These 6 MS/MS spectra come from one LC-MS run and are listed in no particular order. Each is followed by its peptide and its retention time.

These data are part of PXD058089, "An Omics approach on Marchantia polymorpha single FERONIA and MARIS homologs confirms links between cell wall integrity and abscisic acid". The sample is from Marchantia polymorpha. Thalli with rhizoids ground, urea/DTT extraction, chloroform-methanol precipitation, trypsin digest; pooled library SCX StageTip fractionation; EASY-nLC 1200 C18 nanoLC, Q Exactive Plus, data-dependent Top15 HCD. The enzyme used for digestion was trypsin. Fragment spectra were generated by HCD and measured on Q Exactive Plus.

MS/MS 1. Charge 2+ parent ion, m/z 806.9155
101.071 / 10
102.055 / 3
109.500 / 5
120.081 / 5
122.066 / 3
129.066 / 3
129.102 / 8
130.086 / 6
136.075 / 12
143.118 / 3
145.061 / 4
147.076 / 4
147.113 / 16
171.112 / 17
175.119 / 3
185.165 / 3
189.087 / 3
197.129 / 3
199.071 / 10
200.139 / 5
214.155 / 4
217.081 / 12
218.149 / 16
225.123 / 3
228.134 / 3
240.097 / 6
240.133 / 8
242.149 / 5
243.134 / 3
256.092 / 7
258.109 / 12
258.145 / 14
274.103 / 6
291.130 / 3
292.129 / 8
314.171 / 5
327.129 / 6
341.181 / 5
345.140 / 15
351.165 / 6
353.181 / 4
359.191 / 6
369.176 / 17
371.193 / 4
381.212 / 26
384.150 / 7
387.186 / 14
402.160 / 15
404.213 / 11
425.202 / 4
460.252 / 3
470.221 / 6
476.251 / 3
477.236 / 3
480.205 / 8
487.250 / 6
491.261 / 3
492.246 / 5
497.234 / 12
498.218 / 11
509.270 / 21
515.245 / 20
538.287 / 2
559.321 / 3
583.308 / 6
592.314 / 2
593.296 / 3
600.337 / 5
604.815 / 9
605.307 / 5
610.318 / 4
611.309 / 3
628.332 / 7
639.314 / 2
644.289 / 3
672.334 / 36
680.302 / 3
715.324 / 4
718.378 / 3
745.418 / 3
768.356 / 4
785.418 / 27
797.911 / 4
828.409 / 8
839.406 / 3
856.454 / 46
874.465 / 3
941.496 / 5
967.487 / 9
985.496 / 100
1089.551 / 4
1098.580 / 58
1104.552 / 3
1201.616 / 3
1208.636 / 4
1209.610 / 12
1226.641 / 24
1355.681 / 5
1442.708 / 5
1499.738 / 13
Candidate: IGSEQIEALYQYAK, probability 0.99
Labelled peaks:
101.071 immonium Q
102.055 immonium E
129.102 y1-H2O
130.086 y1-NH3
136.075 immonium Y
143.118 a2
145.061 int GS
147.113 y1
171.112 b2
189.087 int SE-CO
199.071 int SE-H2O
200.139 y2-H2O
214.155 int QI-CO
217.081 int SE
218.149 y2
225.123 int IE-H2O
240.097 int EQ-H2O
240.133 b3-H2O
242.149 int QI
243.134 int IE
256.092 int GSE-H2O
258.109 int EQ
258.145 b3
274.103 int GSE
292.129 int YQ
314.171 int IEA
327.129 int SEQ-H2O
345.140 int SEQ
353.181 int EQI-H2O
359.191 a4
369.176 b4-H2O
371.193 int EQI
381.212 y3
387.186 b4
402.160 int GSEQ
476.251 int ALYQ
477.236 int EALY
487.250 a5
491.261 y4-H2O
492.246 y4-NH3
497.234 b5-H2O
498.218 b5-NH3
509.270 y4
515.245 b5
600.337 a6
604.815 y10-H2O++
605.307 y10-NH3++
610.318 b6-H2O
628.332 b6
672.334 y5
785.418 y6
797.911 precursor-H2O++
828.409 b8
856.454 y7
941.496 b9
967.487 y8-H2O
985.496 y8
1098.580 y9
1104.552 b10
1208.636 y10-H2O
1209.610 y10-NH3
1226.641 y10
1355.681 y11
1442.708 y12
1499.738 y13
RT (min): 82.2

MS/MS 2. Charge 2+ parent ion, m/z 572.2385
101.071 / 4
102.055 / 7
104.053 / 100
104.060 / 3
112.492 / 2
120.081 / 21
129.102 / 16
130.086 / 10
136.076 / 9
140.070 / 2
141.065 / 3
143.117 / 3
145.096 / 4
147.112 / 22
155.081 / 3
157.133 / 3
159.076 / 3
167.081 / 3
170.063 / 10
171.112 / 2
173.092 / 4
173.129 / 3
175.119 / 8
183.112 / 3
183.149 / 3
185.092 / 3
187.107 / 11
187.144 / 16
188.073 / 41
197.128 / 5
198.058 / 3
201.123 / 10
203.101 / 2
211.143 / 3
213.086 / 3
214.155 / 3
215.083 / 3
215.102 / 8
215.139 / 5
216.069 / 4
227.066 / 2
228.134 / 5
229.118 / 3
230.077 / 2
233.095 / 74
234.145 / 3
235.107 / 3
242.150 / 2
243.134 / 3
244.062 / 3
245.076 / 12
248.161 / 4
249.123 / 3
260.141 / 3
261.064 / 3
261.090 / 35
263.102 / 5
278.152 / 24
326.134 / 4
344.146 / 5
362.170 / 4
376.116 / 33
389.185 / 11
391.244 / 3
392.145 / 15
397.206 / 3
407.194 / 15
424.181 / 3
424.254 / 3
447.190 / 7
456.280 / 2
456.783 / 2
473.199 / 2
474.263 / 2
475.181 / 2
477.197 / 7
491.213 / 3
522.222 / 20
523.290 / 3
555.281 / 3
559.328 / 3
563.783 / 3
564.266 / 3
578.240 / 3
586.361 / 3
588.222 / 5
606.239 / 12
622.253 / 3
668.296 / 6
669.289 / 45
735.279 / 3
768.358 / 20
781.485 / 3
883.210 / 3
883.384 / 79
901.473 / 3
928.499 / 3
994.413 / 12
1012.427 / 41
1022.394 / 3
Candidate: MEDVFDEMK, probability 0.99
Labelled peaks:
102.055 immonium E
104.053 immonium M
120.081 immonium F
129.102 y1-H2O
130.086 y1-NH3
147.112 y1
187.107 int DV-CO
215.102 int DV
227.066 int ED-H2O
233.095 a2
235.107 int FD-CO
245.076 int ED
260.141 y2-H2O
261.090 b2
263.102 int FD
278.152 y2
326.134 int EDV-H2O
344.146 int EDV
362.170 int DVF
376.116 b3
389.185 y3-H2O
392.145 int FDE
407.194 y3
447.190 a4
475.181 b4
477.197 int DVFD
491.213 int EDVF
522.222 y4
622.253 b5
669.289 y5
768.358 y6
883.384 y7
994.413 y8-H2O
1012.427 y8
RT (min): 72.7

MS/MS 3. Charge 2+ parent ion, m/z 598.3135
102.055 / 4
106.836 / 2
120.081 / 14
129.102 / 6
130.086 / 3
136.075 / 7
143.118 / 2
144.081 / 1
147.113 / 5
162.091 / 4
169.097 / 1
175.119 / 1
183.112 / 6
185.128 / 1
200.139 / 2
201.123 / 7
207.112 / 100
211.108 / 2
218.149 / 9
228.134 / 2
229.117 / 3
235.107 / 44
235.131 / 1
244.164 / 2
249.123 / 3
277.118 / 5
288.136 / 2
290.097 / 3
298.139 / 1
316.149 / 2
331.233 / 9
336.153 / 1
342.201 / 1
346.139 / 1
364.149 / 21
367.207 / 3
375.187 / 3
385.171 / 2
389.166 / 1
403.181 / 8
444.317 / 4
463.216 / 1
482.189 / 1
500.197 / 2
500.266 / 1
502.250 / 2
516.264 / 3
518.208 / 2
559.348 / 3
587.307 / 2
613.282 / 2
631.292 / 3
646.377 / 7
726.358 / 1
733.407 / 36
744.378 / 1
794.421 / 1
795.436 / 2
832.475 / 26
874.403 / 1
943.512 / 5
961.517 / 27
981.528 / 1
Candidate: SFEVSSDIIAK, probability 0.99
Labelled peaks:
102.055 immonium E
120.081 immonium F
129.102 y1-H2O
130.086 y1-NH3
147.113 y1
185.128 int IA
200.139 y2-H2O
201.123 y2-NH3
207.112 a2
211.108 int EV-H2O
218.149 y2
229.117 int EV
235.107 b2
249.123 int FE-CO
277.118 int FE
290.097 int SSD
298.139 int EVS-H2O
316.149 int EVS
331.233 y3
336.153 a3
342.201 int DII
346.139 b3-H2O
364.149 b3
367.207 y7++
389.166 int VSSD
403.181 int EVSS
444.317 y4
463.216 b4
559.348 y5
646.377 y6
733.407 y7
832.475 y8
943.512 y9-H2O
961.517 y9
RT (min): 69.4

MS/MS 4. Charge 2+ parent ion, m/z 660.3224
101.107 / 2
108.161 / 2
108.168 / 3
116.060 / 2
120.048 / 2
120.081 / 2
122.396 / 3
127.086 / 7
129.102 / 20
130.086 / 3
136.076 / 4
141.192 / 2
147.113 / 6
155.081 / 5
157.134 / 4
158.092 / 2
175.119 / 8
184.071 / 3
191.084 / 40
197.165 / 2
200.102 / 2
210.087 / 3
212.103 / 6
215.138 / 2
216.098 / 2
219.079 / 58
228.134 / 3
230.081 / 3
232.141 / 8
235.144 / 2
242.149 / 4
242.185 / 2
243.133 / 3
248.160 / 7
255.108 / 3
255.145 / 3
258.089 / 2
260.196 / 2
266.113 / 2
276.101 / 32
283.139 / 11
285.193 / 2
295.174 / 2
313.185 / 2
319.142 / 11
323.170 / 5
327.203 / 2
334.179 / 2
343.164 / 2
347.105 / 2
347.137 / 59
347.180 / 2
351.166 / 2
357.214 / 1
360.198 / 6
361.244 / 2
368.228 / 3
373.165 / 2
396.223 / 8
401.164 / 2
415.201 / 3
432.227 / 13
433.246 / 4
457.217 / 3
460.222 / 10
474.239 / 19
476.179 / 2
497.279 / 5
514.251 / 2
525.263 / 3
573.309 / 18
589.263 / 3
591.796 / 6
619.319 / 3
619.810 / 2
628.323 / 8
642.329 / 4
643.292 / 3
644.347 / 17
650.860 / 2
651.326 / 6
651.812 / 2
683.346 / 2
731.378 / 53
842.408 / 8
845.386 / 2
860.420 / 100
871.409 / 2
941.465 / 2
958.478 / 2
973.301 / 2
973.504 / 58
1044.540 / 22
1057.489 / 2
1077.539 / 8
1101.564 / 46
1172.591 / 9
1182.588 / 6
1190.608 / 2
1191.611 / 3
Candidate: M(ox)AGAIESAVNQGR, probability 0.99
Labelled peaks:
120.048 a1
155.081 b2-CH4SO
158.092 y1-NH3
175.119 y1
191.084 a2
200.102 int AGA
212.103 b3-CH4SO
215.138 int IE-CO
219.079 b2
232.141 y2
242.149 int GAI
243.133 int IE
258.089 b3-H2O
276.101 b3
283.139 b4-CH4SO
313.185 int AGAI
319.142 a4
347.137 b4
360.198 y3
396.223 b5-CH4SO
432.227 a5
457.217 y4-NH3
460.222 b5
474.239 y4
525.263 b6-CH4SO
573.309 y5
589.263 b6
628.323 precursor-CH4SO++
644.347 y6
651.812 precursor-NH3++
731.378 y7
842.408 y8-H2O
860.420 y8
973.504 y9
1044.540 y10
1101.564 y11
1172.591 y12
RT (min): 37.9

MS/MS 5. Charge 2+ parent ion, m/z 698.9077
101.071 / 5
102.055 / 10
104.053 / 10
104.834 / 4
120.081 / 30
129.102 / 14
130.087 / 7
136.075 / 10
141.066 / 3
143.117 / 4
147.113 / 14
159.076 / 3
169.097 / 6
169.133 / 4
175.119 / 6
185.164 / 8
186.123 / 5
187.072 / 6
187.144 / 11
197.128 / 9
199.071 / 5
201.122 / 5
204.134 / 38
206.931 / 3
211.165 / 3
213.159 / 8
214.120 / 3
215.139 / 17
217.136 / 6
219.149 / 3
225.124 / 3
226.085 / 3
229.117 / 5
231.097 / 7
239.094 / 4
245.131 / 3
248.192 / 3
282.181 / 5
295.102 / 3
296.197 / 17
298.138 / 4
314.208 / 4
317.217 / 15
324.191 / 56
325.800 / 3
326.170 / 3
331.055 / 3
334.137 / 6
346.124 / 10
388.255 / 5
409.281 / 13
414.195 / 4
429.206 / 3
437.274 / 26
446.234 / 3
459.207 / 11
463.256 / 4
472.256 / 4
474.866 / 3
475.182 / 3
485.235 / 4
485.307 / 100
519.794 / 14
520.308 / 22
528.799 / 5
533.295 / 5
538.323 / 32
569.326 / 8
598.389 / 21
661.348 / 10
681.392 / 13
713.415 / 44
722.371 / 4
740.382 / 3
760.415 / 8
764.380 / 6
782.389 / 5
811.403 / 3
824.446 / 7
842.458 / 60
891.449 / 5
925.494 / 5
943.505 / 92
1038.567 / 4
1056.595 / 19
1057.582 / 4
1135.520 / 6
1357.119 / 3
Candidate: QIVLTEDIPALGK, probability 0.99
Labelled peaks:
101.071 a1
102.055 immonium E
129.102 y1-H2O
130.087 y1-NH3
147.113 y1
169.097 int PA
185.164 int IV-CO
186.123 y2-H2O
187.144 int LT-CO
197.128 int LT-H2O
201.122 int DI-CO
204.134 y2
213.159 int IV
215.139 int LT
225.124 b2-NH3
229.117 int DI
231.097 int TE
282.181 int IPA
296.197 int VLT-H2O
314.208 int VLT
317.217 y3
324.191 b3-NH3
326.170 int DIP
346.124 int TED
388.255 y4
437.274 b4-NH3
459.207 int LTED
463.256 y9-H2O++
472.256 y9++
485.307 y5
519.794 y10-H2O++
528.799 y10++
538.323 b5-NH3
569.326 y11-H2O++
598.389 y6
713.415 y7
782.389 b7-NH3
824.446 y8-H2O
842.458 y8
925.494 y9-H2O
943.505 y9
1056.595 y10
Further peaks fit a co-eluting peptide: GEFVGGADILDEMVQSGEIK, charge 3, m/z 698.67; its peaks: b2 187.072, b3 334.137, y6 661.348, y7 760.415, y10 1135.520
RT (min): 93.6

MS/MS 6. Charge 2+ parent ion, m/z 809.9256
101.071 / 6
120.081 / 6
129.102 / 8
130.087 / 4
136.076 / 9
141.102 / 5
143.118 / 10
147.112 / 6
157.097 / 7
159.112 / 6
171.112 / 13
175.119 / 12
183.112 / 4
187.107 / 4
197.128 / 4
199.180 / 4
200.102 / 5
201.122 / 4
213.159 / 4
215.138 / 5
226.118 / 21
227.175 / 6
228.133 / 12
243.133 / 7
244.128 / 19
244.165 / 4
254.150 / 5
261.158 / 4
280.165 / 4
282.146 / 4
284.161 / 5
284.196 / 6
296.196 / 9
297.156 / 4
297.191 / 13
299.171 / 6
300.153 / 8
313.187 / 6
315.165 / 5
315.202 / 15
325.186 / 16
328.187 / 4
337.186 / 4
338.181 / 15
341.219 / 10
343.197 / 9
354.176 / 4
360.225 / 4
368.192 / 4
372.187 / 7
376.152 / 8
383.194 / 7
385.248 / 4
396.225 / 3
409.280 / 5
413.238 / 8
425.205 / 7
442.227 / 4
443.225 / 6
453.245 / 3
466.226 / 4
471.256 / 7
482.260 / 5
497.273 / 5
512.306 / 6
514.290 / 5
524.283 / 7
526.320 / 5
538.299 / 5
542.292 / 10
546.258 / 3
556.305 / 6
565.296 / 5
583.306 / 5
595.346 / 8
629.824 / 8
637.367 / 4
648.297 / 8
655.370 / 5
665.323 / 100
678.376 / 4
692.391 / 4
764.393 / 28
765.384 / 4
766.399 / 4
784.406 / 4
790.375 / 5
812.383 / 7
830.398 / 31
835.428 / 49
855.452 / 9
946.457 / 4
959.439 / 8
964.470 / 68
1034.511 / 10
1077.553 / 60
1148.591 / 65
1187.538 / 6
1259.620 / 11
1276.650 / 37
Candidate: VGSVQALEAVPTEYR, probability 0.99
Labelled peaks:
101.071 immonium Q
129.102 a2
136.076 immonium Y
143.118 int AV-CO
157.097 b2
159.112 int SV-CO
171.112 int AV
175.119 y1
187.107 int SV
197.128 int VP
200.102 int QA
215.138 int LE-CO
226.118 b3-H2O
228.133 int VQ
243.133 int LE
244.128 b3
282.146 int EAV-H2O
297.156 int SVQ-H2O
299.171 int VQA
300.153 int EAV
313.187 int QAL
315.165 int SVQ
315.202 a4
325.186 b4-H2O
338.181 y2
343.197 b4
372.187 int GSVQ
413.238 int LEAV
442.227 int QALE
453.245 b5-H2O
471.256 b5
524.283 b6-H2O
542.292 b6
629.824 y11-H2O++
637.367 b7-H2O
648.297 y5-NH3
655.370 b7
665.323 y5
764.393 y6
835.428 y7
855.452 b9
946.457 y8-H2O
964.470 y8
1077.553 y9
1148.591 y10
1259.620 y11-NH3
1276.650 y11
RT (min): 76.1